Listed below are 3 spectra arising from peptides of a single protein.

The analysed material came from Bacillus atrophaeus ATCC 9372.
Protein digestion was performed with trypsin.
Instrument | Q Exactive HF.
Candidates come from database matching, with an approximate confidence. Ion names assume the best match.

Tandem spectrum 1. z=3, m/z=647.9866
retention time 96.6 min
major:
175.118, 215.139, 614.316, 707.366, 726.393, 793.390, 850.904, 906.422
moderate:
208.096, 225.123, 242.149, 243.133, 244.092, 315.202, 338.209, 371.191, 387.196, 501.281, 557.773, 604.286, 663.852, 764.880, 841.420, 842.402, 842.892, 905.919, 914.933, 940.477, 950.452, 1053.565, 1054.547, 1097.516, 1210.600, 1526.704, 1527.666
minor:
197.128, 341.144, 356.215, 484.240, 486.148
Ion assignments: y1+ +R at 175.118, y3+ +PD at 387.196, y7++ at 484.240, y8++ +F at 557.773, y9++ +I at 614.316, y10++ +V at 663.852, y11++ +S at 707.366, y12++ +D at 764.880, y13++ +G at 793.390, y14++ +D at 850.904, y15++ +Q at 914.933, b2+ +IQ at 242.149, y7-NH3+ at 950.452, y8-NH3+ at 1097.516, y9-NH3+ at 1210.600, y15-H2O++ at 905.919, y15-NH3++ at 906.422, b2-NH3+ at 225.123, internal QD at 244.092
Peptide: IQDGDSVIFYNFRPDR (near certain)
Probable second peptide in the scan: EILVDPQWPAK (2+, m/z 648.35): b2+ at 243.133, y3+ at 315.202, b3+ at 356.215, y4+ at 501.281, y6+ at 726.393, y7+ at 841.420, y9+ at 1053.565

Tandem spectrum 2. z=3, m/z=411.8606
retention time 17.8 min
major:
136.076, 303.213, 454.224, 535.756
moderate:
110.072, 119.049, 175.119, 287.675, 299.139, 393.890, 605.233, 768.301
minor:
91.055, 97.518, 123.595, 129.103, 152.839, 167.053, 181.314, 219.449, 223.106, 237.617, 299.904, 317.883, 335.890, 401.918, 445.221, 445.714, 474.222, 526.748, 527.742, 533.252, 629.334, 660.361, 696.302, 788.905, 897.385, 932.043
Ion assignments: y1+ +R at 175.119, y2+ +K at 303.213, y4++ +RD at 287.675, y7++ +SMD at 454.224, y8++ +Y at 535.756, y7-H2O++ at 445.221, y7-NH3++ at 445.714, y8-H2O++ at 526.748, a2+ at 299.139, Imm-Y at 136.076
Peptide: YYSMDRDKR (near certain)

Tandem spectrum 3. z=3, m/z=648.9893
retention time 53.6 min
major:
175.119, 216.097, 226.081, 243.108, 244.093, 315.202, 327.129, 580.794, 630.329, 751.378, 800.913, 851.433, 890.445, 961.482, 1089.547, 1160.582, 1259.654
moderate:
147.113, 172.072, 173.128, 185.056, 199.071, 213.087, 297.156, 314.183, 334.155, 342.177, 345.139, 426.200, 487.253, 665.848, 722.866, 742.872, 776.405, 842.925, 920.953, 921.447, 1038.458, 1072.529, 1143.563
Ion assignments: y1+ +R at 175.119, y6+ at 776.405, y7+ +N at 890.445, y8+ +A at 961.482, y9+ +Q at 1089.547, y10+ +A at 1160.582, y10++ at 580.794, y11+ +V at 1259.654, y11++ at 630.329, y12++ +A at 665.848, y13++ +N at 722.866, y14++ +G at 751.378, y15++ +V at 800.913, y16++ +T at 851.433, b2+ +NE at 244.093, b3+ +T at 345.139, y9-NH3+ at 1072.529, y10-NH3+ at 1143.563, y14-NH3++ at 742.872, y16-NH3++ at 842.925, b2-H2O+ at 226.081, b3-H2O+ at 327.129, b4-H2O+ at 426.200, a2+ at 216.097, internal GN at 172.072, internal GNA at 243.108, internal ANK at 314.183, internal VGNA at 342.177
Peptide: NETVGNAVAQANKPNFDR (near certain)

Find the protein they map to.
2,3-bisphosphoglycerate-independent phosphoglycerate mutase (gpmI, A0ABN3ZDW6).

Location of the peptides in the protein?
NETVGNAVAQANKPNFDR (18-35), YYSMDRDKR (186-194), IQDGDSVIFYNFRPDR (249-264).

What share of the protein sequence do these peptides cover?
In residues: 43 of 511, or 8%.